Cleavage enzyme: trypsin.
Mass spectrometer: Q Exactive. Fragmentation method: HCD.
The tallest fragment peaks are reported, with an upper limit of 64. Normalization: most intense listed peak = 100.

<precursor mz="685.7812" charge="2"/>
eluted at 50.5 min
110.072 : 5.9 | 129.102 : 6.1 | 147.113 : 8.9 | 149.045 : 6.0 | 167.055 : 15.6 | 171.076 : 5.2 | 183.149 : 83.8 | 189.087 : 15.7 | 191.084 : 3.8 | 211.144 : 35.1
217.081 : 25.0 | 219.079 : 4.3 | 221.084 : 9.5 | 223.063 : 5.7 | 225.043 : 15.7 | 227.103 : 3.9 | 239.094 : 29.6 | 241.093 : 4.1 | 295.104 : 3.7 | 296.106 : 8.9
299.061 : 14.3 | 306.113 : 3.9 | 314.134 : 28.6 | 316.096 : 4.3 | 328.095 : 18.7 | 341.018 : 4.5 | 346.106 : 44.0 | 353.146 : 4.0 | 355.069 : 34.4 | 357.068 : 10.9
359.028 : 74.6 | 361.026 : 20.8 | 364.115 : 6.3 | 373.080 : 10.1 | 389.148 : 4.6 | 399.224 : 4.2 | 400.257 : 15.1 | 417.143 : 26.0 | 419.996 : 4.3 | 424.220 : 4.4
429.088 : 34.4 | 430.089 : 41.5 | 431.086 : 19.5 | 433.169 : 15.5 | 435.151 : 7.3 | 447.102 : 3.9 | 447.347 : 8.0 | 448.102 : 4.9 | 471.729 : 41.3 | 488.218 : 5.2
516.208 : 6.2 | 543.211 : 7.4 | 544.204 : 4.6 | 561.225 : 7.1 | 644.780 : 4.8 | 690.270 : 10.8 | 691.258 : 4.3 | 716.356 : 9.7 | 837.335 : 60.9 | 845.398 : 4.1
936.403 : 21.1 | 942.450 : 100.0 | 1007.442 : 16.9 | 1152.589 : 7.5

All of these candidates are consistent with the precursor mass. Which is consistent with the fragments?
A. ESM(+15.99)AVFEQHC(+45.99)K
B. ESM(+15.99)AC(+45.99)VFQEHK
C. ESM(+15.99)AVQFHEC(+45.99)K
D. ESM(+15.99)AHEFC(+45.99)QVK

(A)

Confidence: 0.99
Fragment annotation: 110.072 (Imm-H); 129.102 (y1-H2O); 147.113 (y1); 189.087 (a2); 217.081 (b2); 296.106 (y2); 306.113 (int. SM(+15.99)A); 346.106 (b3-H2O); 364.115 (b3); 417.143 (b4-H2O); 433.169 (y3); 435.151 (b4); 516.208 (b5-H2O); 543.211 (y4-H2O); 544.204 (y4-NH3); 561.225 (y4); 690.270 (y5); 837.335 (y6); 936.403 (y7); 1007.442 (y8)